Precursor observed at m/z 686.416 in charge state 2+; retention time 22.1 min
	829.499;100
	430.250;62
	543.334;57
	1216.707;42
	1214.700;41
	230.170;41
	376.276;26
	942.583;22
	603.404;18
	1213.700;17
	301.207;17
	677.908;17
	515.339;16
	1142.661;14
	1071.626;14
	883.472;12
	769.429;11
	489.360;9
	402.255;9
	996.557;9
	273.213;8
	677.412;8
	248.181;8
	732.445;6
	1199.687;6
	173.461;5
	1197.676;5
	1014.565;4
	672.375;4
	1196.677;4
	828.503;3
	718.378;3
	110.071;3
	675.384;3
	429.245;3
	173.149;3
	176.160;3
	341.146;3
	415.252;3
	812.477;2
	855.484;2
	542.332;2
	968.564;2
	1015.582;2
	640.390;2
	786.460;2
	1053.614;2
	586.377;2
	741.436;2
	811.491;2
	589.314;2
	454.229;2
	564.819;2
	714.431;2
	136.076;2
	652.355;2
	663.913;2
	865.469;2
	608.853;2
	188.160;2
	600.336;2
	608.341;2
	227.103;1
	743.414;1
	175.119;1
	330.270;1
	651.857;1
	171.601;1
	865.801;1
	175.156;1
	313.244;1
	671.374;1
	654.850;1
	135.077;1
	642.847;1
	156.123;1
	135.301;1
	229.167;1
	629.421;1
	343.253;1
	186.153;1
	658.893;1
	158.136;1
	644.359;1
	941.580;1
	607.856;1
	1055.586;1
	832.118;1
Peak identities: y1+ = 376.276 | y2+ = 489.360 | y3+ = 603.404 | y4+ = 732.445 | y5+ = 829.499 | y5++ = 415.252 | y6+ = 942.583 | y7+ = 1071.626 | b1+ = 301.207 | b2+ = 430.250 | b3+ = 543.334 | b4+ = 640.390 | b5+ = 769.429 | b6+ = 883.472 | b7+ = 996.557 | y3-NH3+ = 586.377 | y4-H2O+ = 714.431 | y5-H2O+ = 811.491 | y5-NH3+ = 812.477 | y7-H2O+ = 1053.614 | b6-H2O+ = 865.469 | a1+ = 273.213 | a2+ = 402.255 | a3+ = 515.339 | a5+ = 741.436 | a6+ = 855.484 | a7+ = 968.564 | precursor-H2O++ = 677.412 | precursor-NH3++ = 677.908 | internal PE = 227.103 | internal PEN = 341.146 | internal LPEN = 454.229 | tag ion = 230.170
Likeliest peptide: (+229.16)-AELPENLK(+229.16)
Estimated confidence: very high
Molecular formula: C56[13C]8H108N12[15N]2O18; Bond coverage: 7 of 7; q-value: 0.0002; Taxon: Homo sapiens; Residues the ladder does not order: none

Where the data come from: Sample species: Homo sapiens. Sample details: material: sperm from semen; clinical group: normal. The proteins had been digested by trypsin. Peptides were fragmented with HCD and the spectra were recorded on Orbitrap Fusion.